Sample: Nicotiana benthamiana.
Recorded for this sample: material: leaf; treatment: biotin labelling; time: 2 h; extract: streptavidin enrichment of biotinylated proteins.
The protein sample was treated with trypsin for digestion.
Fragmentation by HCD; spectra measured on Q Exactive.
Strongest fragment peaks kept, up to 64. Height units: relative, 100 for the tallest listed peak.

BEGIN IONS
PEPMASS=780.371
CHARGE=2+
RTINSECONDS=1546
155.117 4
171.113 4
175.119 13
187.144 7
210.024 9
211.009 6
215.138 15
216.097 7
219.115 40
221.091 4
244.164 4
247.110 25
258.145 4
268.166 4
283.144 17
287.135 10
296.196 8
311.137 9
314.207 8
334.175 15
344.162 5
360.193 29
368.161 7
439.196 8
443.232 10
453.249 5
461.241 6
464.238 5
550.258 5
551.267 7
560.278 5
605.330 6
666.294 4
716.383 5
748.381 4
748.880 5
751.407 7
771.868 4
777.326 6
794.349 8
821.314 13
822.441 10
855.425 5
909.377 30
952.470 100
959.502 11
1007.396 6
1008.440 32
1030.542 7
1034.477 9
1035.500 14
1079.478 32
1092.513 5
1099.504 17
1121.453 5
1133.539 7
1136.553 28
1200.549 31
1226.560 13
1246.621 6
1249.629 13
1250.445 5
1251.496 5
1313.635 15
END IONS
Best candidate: M(+15.99)VLTM(+15.99)PSYTSLER (confidence 70%)
Observed mass: 1558.727 Da
Identified fragments: 175.12 -> y1, 187.14 -> int(LT-CO), 215.14 -> int(LT), 219.12 -> a2, 247.11 -> b2, 287.14 -> y2-NH3, 296.20 -> b3-CH4SO, 314.21 -> int(VLT), 360.19 -> b3, 443.23 -> b4-H2O, 461.24 -> b4, 550.26 -> y9^2+, 855.43 -> y7, 952.47 -> y8, 1035.50 -> y9-CH4SO, 1099.50 -> y9, 1136.55 -> y10-CH4SO, 1200.55 -> y10, 1249.63 -> y11-CH4SO, 1313.64 -> y11